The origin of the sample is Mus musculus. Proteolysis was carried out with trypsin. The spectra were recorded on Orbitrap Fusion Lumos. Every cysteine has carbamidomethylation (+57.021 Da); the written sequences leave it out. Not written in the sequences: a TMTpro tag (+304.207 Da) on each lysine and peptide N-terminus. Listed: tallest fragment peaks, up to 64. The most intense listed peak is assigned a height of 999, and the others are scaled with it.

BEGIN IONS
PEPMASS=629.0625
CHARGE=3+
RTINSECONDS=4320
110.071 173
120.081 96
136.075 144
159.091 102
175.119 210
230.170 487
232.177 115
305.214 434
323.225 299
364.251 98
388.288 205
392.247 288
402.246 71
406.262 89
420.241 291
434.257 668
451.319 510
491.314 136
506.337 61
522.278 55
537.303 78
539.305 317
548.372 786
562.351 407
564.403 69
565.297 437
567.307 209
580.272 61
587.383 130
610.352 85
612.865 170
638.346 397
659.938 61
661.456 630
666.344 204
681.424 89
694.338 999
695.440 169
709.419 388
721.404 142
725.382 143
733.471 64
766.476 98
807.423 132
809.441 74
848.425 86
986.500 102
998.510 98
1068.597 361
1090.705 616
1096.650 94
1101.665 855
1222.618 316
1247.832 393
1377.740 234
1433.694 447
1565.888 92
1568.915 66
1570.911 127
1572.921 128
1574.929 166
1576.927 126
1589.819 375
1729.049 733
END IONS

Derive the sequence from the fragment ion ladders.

Precursor record: m/z 629.0625 | charge 3+ | neutral mass 1884.166 Da.

Reading from the C-terminal end, the y series starts at water plus a proton (19.018):
y1 451.319: +432.301 = K(+304.21)
y2 564.403: +113.084 = L/I
y3 661.456: +97.053 = P
y? 1247.832: +586.376 = a gap, not read here
Final y -> MH+: 637.34 = a gap that fits F + W, or M(+15.99) + W, after taking off the terminal +304.21 (order open)

b ions, from the N-terminus, starting at a proton (1.007):
b1 420.241: +419.234 = D with the terminal +304.21
b2 567.307: +147.066 = F
b3 638.346: +71.039 = A

So far the sequence reads DFA<gap 586.376>PLK, with masses in place of the unread parts. Each L may be isoleucine.

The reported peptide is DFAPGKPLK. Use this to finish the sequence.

- PGK[TMTpro]: calculated 586.376, observed 586.376
Whole peptide: calculated 1884.165 Da, measured 1884.166.

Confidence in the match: confident, 99%
Annotated peaks: 451.319 [y1 +K]; 564.403 [y2 +L]; 661.456 [y3 +P]; 1247.832 [y6 +PGK]; 659.938 [y7^2 +A]; 733.471 [y8^2 +F]; 420.241 [b1 +D]; 567.307 [b2 +F]; 638.346 [b3 +A]; 612.865 [b6^2 +PGK]; 709.419 [b8-17^2]; 392.247 [a1]; 610.352 [a3]; 587.383 [int. PGK]; 120.081 [imm. F]; 305.214 [whole tag]